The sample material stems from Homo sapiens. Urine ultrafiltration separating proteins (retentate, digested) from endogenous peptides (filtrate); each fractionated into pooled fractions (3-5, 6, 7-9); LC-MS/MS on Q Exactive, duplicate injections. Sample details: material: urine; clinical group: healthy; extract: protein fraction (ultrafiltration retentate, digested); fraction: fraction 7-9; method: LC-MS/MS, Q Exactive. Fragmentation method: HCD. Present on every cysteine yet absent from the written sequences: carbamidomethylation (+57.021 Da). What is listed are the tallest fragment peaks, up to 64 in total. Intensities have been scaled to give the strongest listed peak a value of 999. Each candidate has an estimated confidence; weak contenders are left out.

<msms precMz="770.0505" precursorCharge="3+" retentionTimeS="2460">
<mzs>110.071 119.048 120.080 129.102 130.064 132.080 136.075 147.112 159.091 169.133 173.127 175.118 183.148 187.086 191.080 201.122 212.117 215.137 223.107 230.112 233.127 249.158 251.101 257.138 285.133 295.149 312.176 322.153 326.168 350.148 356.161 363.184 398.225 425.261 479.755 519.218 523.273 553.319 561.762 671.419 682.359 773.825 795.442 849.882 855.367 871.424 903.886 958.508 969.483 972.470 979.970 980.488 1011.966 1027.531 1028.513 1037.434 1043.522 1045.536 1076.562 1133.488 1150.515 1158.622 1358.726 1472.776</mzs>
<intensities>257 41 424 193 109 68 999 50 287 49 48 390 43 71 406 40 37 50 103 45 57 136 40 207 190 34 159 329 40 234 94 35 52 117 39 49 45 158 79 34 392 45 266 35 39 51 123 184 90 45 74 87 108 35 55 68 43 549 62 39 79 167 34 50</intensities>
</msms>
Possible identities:
- YWEDNKNSLISYLEQIHR (prob. 99%)
Modifications: none; Formula: C104H154N28O32; Precursor mass error: +0.6 ppm; Protein: Carboxypeptidase E (CPE, P16870); Protein positions: 357-374
Annotation: 110.071 -> H immonium, 136.075 -> Y immonium, 159.091 -> W immonium, 173.127 -> int. SL-CO, 175.118 -> y1, 201.122 -> int. SL, 223.107 -> int. SY-CO, 251.101 -> int. SY, 295.149 -> y2-NH3, 312.176 -> y2, 322.153 -> a2, 350.148 -> b2, 398.225 -> y6²⁺, 425.261 -> y3, 479.755 -> y7²⁺, 519.218 -> b8²⁺, 523.273 -> y8²⁺, 553.319 -> y4, 682.359 -> y5, 795.442 -> y6, 958.508 -> y7, 1027.531 -> y8-H2O, 1028.513 -> y8-NH3, 1037.434 -> b8, 1045.536 -> y8, 1133.488 -> b9-NH3, 1150.515 -> b9, 1158.622 -> y9, 1358.726 -> y11, 1472.776 -> y12